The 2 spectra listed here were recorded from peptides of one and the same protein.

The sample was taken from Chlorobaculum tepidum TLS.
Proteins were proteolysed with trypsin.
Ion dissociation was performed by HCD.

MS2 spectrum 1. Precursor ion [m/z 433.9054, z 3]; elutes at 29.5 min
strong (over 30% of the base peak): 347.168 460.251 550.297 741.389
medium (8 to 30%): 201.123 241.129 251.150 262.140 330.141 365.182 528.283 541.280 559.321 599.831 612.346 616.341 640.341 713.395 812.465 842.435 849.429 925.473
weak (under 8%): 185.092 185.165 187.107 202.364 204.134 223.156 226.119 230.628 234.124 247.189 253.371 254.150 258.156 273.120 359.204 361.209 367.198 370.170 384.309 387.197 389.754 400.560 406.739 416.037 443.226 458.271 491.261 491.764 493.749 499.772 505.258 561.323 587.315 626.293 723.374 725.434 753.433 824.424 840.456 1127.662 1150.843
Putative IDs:
#1 TVTREPGVLGDR: firm, 99%
Peak labels: {"347.168": "y3", "460.251": "y4", "230.628": "y4++", "559.321": "y5", "616.341": "y6", "713.395": "y7", "842.435": "y8", "499.772": "y9++", "550.297": "y10++", "367.198": "y10+++", "599.831": "y11++", "201.123": "b2", "458.271": "b4", "587.315": "b5", "741.389": "b7", "840.456": "b8", "273.120": "y2-NH3", "330.141": "y3-NH3", "443.226": "y4-NH3", "824.424": "y8-H2O", "491.261": "y9-NH3++", "723.374": "b7-H2O", "812.465": "a8", "254.150": "internal PGV", "258.156": "internal TR", "387.197": "internal TRE", "491.764": "y9-NH3++ M+1"}

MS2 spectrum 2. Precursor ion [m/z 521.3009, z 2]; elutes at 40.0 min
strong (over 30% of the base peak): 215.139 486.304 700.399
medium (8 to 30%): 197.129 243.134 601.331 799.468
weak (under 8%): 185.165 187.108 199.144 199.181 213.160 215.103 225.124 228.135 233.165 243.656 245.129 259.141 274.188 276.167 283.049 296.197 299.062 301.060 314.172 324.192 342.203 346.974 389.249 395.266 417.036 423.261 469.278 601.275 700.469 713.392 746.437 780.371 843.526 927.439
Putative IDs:
#1 ELVVDPLTR: firm, 99%
Peak labels: {"276.167": "y2", "389.249": "y3", "486.304": "y4", "243.656": "y4++", "601.331": "y5", "700.399": "y6", "799.468": "y7", "243.134": "b2", "342.203": "b3", "259.141": "y2-NH3", "469.278": "y4-NH3", "225.124": "b2-H2O", "324.192": "b3-H2O", "423.261": "b4-H2O", "215.139": "a2", "185.165": "internal LV-CO", "187.108": "internal VD-CO", "199.144": "internal VV", "213.160": "internal LV", "215.103": "internal VD", "314.172": "internal VVD"}

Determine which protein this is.
DUF4292 domain-containing protein (CT1212, Q8KD43).

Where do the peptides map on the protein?
TVTREPGVLGDR (41-52), ELVVDPLTR (200-208).

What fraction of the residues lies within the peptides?
Of 302 residues, they cover 21 (7%).